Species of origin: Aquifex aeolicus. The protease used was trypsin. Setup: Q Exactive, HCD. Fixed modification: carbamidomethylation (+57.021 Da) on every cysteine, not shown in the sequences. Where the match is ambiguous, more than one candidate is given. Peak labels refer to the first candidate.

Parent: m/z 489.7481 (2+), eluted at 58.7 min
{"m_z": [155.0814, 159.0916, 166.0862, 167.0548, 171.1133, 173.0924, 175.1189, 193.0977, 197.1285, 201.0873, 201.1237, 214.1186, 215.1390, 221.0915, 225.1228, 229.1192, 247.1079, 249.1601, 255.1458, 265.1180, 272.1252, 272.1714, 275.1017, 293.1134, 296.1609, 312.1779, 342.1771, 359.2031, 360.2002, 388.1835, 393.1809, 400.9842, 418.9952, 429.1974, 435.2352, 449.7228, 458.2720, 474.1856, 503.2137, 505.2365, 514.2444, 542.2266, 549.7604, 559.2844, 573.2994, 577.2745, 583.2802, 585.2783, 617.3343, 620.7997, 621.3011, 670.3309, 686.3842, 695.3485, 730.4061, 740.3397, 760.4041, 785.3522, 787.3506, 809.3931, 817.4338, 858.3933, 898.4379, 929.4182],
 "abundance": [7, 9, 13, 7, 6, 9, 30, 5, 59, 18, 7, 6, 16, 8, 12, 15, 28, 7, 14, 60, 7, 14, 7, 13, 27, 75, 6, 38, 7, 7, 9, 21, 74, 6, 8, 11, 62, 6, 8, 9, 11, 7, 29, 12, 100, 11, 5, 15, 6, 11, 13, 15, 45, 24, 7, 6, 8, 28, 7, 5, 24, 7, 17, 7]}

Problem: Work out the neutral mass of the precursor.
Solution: The neutral mass is 977.482 Da, from (m/z − 1.00728) × 2.

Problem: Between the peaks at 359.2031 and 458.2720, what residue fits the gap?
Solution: It works out to 99.0689, which fits valine (V) (residue mass 99.0684).

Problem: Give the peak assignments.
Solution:
m/z 573.2994: y5
m/z 458.2720: y4
m/z 265.1180: a2
m/z 686.3842: y6
m/z 359.2031: y3
m/z 175.1189: y1
m/z 272.1714: y2
m/z 255.1458: y2-NH3
m/z 293.1134: b2
m/z 503.2137: b4-H2O
m/z 275.1017: b2-H2O
m/z 388.1835: b3-H2O
m/z 342.1771: y3-NH3

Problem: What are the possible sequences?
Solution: EYIDVSPR (0.99)

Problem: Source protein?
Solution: DNA-directed RNA polymerase subunit beta (rpoB, O67762), residues 732 to 739.

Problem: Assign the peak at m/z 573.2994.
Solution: The peak at m/z 573.2994 comes from y5, that is, the last 5 residues (DVSPR), charge 1+.